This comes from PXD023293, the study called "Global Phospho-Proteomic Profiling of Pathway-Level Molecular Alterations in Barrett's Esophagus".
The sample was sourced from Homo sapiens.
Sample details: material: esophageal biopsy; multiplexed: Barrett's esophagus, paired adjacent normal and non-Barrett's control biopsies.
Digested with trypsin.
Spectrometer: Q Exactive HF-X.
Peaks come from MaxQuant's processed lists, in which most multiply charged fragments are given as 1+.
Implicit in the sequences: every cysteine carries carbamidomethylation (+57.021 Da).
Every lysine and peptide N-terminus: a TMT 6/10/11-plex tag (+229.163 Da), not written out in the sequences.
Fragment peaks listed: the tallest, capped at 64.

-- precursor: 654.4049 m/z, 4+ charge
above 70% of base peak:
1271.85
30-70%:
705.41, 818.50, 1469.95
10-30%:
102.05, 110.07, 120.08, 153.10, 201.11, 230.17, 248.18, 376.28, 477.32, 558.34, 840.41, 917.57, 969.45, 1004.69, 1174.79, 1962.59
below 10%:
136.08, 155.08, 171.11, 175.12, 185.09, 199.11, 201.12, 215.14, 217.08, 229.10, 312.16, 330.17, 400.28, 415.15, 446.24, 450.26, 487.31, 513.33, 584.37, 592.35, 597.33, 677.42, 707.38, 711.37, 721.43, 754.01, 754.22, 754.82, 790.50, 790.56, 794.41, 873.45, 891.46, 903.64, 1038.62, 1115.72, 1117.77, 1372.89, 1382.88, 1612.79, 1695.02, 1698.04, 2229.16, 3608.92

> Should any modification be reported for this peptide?
No.

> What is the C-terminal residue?
Lysine (K)

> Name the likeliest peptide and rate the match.
GISAFLVPMPTPGLTLGKK
Confidence: very strong, 99%
Alternatives: none close

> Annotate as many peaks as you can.
imm. F 120.08, int. PG 155.08, int. GL 171.11, int. PT 199.11, int. PM-CO 201.11, int. IS 201.12, int. LT 215.14, int. PM 229.10, whole tag 230.17, y1 376.28, b2 400.28, b3 487.31, b4 558.34, a5 677.42, b5 705.41, a6 790.50, y3 790.56, b6 818.50, y4 903.64, b7 917.57, y5 1004.69, y6 1117.77, y7 1174.79, y8 1271.85, y9 1372.89, y10 1469.95, y12 1698.04

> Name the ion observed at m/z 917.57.
At m/z 917.57 the ion is b7, which denotes the first 7 residues (GISAFLV), charge 1+.

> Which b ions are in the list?
b2, b3, b4, b5, b6 and b7.

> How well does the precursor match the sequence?
A theoretical m/z of 654.4048 puts the error at +0.2 ppm.